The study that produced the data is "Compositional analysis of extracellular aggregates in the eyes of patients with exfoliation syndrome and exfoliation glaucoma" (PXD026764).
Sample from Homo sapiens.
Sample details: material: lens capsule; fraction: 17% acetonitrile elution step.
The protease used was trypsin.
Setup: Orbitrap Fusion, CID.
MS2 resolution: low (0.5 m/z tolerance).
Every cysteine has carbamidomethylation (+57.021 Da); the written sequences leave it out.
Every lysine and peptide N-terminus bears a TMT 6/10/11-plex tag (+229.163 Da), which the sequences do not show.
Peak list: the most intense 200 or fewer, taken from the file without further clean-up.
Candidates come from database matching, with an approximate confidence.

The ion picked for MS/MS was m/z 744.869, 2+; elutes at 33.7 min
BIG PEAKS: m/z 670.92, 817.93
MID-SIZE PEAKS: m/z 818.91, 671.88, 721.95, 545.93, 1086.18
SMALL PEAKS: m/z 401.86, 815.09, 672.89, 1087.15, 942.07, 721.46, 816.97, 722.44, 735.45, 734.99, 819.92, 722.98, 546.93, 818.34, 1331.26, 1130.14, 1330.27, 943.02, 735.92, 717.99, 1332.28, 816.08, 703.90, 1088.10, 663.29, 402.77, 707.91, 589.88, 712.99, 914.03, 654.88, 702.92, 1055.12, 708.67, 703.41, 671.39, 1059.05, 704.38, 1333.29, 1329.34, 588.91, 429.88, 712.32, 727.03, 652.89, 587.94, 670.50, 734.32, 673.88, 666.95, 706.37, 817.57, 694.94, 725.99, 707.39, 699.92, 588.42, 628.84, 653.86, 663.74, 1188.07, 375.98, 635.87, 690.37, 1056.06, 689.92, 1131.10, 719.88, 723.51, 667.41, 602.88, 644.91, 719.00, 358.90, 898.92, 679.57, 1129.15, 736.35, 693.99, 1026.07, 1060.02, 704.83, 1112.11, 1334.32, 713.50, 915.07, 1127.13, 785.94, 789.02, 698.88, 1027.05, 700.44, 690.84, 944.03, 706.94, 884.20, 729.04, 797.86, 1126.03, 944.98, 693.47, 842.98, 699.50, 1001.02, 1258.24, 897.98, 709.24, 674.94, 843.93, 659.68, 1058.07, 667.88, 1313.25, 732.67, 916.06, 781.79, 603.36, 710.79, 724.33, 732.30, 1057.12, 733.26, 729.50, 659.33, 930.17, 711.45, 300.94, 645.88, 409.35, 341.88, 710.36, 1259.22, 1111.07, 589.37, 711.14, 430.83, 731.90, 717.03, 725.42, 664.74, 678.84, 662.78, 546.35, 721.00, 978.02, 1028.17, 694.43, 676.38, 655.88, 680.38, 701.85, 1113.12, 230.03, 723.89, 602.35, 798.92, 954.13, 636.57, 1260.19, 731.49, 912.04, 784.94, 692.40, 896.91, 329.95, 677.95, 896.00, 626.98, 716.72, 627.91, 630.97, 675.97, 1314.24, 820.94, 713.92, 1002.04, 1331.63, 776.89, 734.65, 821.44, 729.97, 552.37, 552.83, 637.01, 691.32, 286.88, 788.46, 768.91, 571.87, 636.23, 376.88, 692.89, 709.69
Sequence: unidentified
Measured neutral mass: 1487.723 Da